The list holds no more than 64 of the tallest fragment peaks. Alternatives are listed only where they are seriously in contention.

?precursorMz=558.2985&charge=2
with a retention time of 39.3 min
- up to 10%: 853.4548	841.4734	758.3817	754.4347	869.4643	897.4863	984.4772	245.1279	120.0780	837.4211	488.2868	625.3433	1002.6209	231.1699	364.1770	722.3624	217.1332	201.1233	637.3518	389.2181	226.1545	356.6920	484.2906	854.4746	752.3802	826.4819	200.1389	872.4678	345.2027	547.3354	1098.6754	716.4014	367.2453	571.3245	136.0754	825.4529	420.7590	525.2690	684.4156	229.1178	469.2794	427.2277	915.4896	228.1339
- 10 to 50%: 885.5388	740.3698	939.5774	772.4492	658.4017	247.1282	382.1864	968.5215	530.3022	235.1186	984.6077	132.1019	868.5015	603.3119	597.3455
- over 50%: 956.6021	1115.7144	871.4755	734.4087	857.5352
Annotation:
mz,ion
120.0780,F immonium
132.1019,y1
136.0754,Y immonium
217.1332,a2
229.1178,y2-H2O
245.1279,b2
247.1282,y2
364.1770,b3-H2O
382.1864,b3
389.2181,internal-PKY
427.2277,y7-H2O^2
488.2868,internal-PKYV
603.3119,internal-PKYVD
637.3518,y5
716.4014,y6-H2O
734.4087,y6
752.3802,b6-H2O
841.4734,a7
853.4548,y7-H2O
869.4643,b7
871.4755,y7
968.5215,y8
984.4772,b8
First choice: FPHPKYVDL
Confidence: confident
Precursor error: +1.2 ppm
Bonds covered: 6 of 8
Source protein: Torsin-3A (TOR3A, Q9H497)
Organism: Homo sapiens

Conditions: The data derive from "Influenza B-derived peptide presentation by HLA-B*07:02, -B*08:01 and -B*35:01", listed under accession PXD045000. The sample derives from Homo sapiens. Sample conditions: strain: C1R.B*07:02; material: B-lymphoblastoid cells; genotype: transfected with HLA-B*07:02; treatment: uninfected; extract: HLA class I peptides immunopurified with W6/32 antibody; fraction: pool 1. Protease treatment was omitted before the peptides were measured. Measured on Q Exactive.